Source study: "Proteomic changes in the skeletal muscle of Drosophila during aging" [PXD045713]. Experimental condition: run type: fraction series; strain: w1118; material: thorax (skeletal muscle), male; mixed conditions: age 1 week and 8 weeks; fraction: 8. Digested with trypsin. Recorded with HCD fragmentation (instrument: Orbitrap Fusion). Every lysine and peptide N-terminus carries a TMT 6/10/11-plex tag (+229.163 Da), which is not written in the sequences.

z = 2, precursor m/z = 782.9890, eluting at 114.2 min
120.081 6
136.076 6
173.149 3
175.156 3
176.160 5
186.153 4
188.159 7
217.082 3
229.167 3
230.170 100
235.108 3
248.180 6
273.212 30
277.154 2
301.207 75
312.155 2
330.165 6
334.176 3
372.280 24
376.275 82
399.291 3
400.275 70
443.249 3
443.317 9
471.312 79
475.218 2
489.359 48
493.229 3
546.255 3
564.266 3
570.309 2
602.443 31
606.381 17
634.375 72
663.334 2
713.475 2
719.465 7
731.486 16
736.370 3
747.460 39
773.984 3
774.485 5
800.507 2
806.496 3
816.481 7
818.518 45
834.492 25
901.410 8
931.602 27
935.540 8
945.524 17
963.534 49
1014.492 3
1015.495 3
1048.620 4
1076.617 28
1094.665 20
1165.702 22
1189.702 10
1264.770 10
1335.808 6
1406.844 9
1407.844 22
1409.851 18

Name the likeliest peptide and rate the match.
AVAYLSEIIK (confidence 99%)

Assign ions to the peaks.
cleaved tag at 230.170; y1 at 376.275; b3 at 471.312; b1 at 301.207; b4 at 634.375; b2 at 400.275; b7 at 963.534; y2 at 489.359; y5 at 818.518; b5 at 747.460; y3 at 602.443; a1 at 273.212; b8 at 1076.617; y6 at 931.602; b6 at 834.492; a2 at 372.280; y8 at 1165.702; y7 at 1094.665; a4 at 606.381; b7-H2O at 945.524; y4 at 731.486; y9 at 1264.770; b9 at 1189.702; a3 at 443.317; a7 at 935.540; b6-H2O at 816.481; a5 at 719.465; imm Y at 136.076; int LSE at 330.165; prec-H2O^2 iso1 at 774.485; a8 at 1048.620; prec-H2O^2 at 773.984; int SE at 217.082; int VAY at 334.176; int LSEI at 443.249; int YLSE at 493.229; a6 at 806.496; int AY at 235.108; int LSE-H2O at 312.155; y4-H2O at 713.475; y5-H2O at 800.507; int YL at 277.154

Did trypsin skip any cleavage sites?
No missed cleavages.